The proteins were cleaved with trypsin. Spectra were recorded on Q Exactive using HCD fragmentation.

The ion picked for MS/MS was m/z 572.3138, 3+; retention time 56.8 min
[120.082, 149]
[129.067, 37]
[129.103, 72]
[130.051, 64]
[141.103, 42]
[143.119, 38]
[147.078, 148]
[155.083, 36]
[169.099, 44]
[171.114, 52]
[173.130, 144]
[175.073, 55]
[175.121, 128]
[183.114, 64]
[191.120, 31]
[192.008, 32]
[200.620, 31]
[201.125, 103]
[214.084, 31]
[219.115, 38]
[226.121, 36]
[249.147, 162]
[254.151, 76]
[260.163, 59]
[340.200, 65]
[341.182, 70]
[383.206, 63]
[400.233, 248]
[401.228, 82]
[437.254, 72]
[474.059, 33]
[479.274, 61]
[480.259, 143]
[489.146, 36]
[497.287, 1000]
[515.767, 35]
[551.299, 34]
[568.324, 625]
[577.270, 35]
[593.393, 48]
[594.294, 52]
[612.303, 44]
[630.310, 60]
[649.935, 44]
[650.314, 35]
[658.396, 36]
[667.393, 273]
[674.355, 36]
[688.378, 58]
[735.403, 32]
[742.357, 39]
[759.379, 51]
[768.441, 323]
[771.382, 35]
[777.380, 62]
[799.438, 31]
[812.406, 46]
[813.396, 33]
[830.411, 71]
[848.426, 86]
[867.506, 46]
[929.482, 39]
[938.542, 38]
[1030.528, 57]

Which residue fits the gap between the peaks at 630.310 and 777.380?
Peak-to-peak difference 147.070; matches phenylalanine (F), residue mass 147.068.

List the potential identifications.
SSGPTSLFAVTVAPPGAR (confidence 0.99)

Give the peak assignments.
y1 +R 175.12; y4 +PGA 400.23; y4(2+) 200.62; y5 +P 497.29; y5(2+) 249.15; y6 +A 568.32; y7 +V 667.39; y8 +T 768.44; y9 +V 867.51; y10 +A 938.54; b2 +SS 175.07; b7 630.31; b8 +F 777.38; b9 +A 848.43; y4-17 383.21; y5-17 480.26; y6-17 551.30; b3-18 214.08; b7-18 612.30; b8-18 759.38; b9-18 830.41; b10-18 929.48; b11-18 1030.53; a2 147.08; int GA 129.07; int AP-28 141.10; int AV-28 143.12; int GP 155.08; int AP 169.10; int AV 171.11; int SL-28 173.13; int SL-18 183.11; int FA-28 191.12; int SL 201.13; int FA 219.12; int PGA 226.12; imm F 120.08

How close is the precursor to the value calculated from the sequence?
The theoretical value, m/z 572.3089, yields a relative error of +8.5 ppm.

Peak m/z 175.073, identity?
m/z 175.073, ion b2, the first 2 residues (SS), charge 1+.

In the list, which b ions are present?
b2, b7, b8 and b9.

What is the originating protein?
Heterogeneous nuclear ribonucleoprotein U (HNRNPU, Q00839), residues 187 to 204.